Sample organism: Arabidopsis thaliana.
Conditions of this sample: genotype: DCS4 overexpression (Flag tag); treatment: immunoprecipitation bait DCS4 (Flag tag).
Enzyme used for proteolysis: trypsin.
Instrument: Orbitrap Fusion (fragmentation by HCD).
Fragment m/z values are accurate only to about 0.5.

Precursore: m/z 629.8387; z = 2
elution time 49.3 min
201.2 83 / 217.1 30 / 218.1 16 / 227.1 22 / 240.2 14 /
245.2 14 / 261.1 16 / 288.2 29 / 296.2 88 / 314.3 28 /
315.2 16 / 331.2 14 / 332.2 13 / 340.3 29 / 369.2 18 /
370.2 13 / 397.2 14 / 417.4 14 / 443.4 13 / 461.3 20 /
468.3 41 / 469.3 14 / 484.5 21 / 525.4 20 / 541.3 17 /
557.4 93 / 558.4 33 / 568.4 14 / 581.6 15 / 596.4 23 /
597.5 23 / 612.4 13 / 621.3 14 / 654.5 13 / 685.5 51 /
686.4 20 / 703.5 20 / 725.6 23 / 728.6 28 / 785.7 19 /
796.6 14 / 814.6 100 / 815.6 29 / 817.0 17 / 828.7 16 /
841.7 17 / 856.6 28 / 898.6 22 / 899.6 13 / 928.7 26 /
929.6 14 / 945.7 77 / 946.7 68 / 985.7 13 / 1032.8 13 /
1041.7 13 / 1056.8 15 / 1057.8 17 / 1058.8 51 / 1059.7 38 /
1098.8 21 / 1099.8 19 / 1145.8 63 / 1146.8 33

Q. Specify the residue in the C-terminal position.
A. Residue: alanine (A).

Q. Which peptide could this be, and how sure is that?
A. ISLMEKPELGAA (confidence 0.99)

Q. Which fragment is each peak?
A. 331.2 [y4], 557.4 [y6], 685.5 [y7], 814.6 [y8], 945.7 [y9], 1058.8 [y10], 1145.8 [y11], 201.2 [b2], 314.3 [b3], 928.7 [b8], 1041.7 [b9], 1098.8 [b10], 796.6 [y8-H2O], 296.2 [b3-H2O], 417.4 [a4], 621.3 [precursor-H2O++], 558.4 [y6 M+1], 686.4 [y7 M+1], 815.6 [y8 M+1], 929.6 [b8 M+1], 1059.7 [y10 M+1], 1146.8 [y11 M+1]

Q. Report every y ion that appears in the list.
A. y4, y6, y7, y8, y9, y10 and y11.

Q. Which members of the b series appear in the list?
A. b2, b3, b8, b9 and b10.

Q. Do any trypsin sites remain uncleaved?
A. No.